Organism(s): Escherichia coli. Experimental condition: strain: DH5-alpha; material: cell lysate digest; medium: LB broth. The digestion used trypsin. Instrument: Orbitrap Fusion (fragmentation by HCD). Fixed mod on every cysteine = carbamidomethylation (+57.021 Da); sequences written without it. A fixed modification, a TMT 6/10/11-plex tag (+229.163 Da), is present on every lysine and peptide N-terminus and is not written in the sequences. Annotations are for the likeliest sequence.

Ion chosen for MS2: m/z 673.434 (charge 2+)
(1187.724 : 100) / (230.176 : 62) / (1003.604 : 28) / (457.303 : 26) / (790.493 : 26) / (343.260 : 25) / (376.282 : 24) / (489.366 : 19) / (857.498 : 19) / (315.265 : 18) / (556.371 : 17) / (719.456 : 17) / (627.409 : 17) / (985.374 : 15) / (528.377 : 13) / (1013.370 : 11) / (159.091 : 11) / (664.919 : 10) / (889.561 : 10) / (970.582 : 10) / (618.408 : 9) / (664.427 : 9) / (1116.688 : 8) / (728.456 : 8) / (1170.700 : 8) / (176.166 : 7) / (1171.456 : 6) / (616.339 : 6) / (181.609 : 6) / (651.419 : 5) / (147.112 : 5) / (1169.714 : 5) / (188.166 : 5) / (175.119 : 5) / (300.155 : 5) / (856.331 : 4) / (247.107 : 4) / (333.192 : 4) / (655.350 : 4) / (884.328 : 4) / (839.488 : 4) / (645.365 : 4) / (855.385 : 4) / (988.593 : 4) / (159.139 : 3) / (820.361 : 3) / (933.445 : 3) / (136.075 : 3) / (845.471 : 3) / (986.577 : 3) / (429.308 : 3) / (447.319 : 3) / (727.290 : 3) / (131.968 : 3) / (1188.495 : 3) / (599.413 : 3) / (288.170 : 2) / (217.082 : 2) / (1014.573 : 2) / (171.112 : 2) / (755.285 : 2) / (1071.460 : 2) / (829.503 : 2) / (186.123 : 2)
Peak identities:
- 171.112: int(VA)
- 315.265: a1
- 343.260: b1
- 376.282: y1
- 429.308: a2
- 457.303: b2
- 489.366: y2
- 528.377: a3
- 556.371: b3
- 599.413: a4
- 618.408: y3
- 627.409: b4
- 664.427: prec-H2O^2
- 664.919: prec-NH3^2
- 719.456: y4
- 728.456: b5
- 790.493: y5
- 829.503: a6
- 839.488: b6-H2O
- 857.498: b6
- 889.561: y6
- 970.582: b7
- 986.577: y7-NH3
- 1003.604: y7
Sequences that fit:
  INVATELK, 0.99
Chemical formula: C55[13C]8H110N12[15N]2O17 | Share of listed intensity explained: 48% | Taxon: Escherichia coli